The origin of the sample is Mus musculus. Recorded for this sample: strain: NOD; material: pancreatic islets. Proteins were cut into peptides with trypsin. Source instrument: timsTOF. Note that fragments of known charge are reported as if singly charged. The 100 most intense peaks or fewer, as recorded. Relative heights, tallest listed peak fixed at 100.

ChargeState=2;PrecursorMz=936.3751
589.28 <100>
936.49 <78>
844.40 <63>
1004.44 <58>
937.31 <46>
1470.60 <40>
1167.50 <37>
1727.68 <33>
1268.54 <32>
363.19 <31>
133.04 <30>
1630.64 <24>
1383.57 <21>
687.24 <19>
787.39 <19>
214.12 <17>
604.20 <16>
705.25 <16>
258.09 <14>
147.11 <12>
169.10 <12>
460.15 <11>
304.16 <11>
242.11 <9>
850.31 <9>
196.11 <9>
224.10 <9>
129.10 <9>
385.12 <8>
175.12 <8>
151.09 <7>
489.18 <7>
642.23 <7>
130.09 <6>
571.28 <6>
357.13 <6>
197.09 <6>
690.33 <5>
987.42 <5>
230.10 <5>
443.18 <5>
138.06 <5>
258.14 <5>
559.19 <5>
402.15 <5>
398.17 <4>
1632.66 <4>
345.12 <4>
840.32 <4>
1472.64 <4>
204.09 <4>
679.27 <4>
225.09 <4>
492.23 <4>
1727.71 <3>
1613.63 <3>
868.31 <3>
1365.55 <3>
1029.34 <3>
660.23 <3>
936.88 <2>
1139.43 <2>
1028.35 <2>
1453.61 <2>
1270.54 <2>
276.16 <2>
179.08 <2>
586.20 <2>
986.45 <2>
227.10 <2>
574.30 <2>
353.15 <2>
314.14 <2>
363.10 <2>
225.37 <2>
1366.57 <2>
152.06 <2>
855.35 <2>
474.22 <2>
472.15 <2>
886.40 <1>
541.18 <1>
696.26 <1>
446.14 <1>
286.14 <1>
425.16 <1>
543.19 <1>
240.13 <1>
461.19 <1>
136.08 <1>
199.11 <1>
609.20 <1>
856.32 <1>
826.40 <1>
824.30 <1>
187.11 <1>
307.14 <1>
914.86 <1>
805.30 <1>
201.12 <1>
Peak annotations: 147.11 y(1), 276.16 y(2), 363.19 y(3), 492.23 y(4), 589.28 y(5), 690.33 y(6), 787.39 y(7), 844.40 y(8), 1004.44 y(9), 1167.50 y(10), 1268.54 y(11), 1383.57 y(12), 1470.60 y(13), 1630.64 y(14), 1727.68 y(15), 242.11 b(2), 402.15 b(3), 489.18 b(4), 604.20 b(5), 705.25 b(6), 868.31 b(7), 1028.35 b(8), 129.10 y(1)-H2O, 130.09 y(1)-NH3, 258.14 y(2)-H2O, 474.22 y(4)-H2O, 571.28 y(5)-H2O, 826.40 y(8)-H2O, 987.42 y(9)-NH3, 1365.55 y(12)-H2O, 1613.63 y(14)-NH3, 855.35 y(15)-H2O^2, 224.10 b(2)-H2O, 586.20 b(5)-H2O, 687.24 b(6)-H2O, 850.31 b(7)-H2O, 214.12 a(2), 840.32 a(7), 199.11 int. PT, 227.10 int. PE, 230.10 int. PC[+57.0215]-CO, 258.09 int. PC[+57.0215], 314.14 int. PES, 345.12 int. PC[+57.0215]S, 363.10 int. C[+57.0215]SD, 443.18 int. PESE, 460.15 int. PC[+57.0215]SD, 133.04 immonium C(cam), 136.08 immonium Y
Candidates, best first: {"[+57.0215]-SPC[+57.0215]SDTYC[+57.0215]GPTPESEK": 0.80}